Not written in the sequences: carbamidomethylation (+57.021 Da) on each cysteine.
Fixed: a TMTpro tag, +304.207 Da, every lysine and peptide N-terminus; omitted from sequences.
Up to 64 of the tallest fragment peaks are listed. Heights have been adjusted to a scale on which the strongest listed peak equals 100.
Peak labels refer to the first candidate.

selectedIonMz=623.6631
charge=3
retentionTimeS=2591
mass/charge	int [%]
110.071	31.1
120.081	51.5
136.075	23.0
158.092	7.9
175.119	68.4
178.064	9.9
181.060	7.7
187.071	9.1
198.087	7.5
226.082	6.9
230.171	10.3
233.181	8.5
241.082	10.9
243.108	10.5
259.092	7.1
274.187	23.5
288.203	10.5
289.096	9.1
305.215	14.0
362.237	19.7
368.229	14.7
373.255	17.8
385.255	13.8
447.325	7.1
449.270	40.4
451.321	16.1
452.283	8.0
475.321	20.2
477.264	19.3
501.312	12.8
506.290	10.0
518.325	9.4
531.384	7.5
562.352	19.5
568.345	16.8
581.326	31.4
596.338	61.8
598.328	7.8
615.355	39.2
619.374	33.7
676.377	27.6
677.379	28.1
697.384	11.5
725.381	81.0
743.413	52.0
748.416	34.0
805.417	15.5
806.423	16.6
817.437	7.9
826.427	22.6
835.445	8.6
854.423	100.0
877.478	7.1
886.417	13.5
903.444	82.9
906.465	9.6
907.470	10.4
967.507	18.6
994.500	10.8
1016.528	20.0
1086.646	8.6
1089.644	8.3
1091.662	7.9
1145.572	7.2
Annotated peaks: {"y1": 175.119, "y2": 288.203, "y3": 385.255, "y6": 676.377, "y7": 805.417, "y8": 906.465, "b1": 362.237, "b2": 475.321, "b3": 562.352, "b4": 619.374, "b5": 748.416, "y1-17": 158.092, "y3-17": 368.229, "a2": 447.325, "immonium F": 120.081, "tag ion": 305.215, "y8 iso1": 907.470}
What it could be:
- GISGEQSTEGSFPLR | 90%
- GISGESQTEGSFPLR | 5%
The order of two neighbouring residues is in doubt.
Error: +4.0 ppm; Explained intensity: 28%; Bond coverage: 11 of 14; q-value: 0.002; Protein: Latent-transforming growth factor beta-binding protein 1 (LTBP1, Q14766); Protein's organism: Homo sapiens; Precursor neutral mass: 1867.967 Da

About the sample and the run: Organism(s): Homo sapiens. Conditions of this sample: material: cells. Cleavage enzyme: trypsin. Dissociation method: HCD.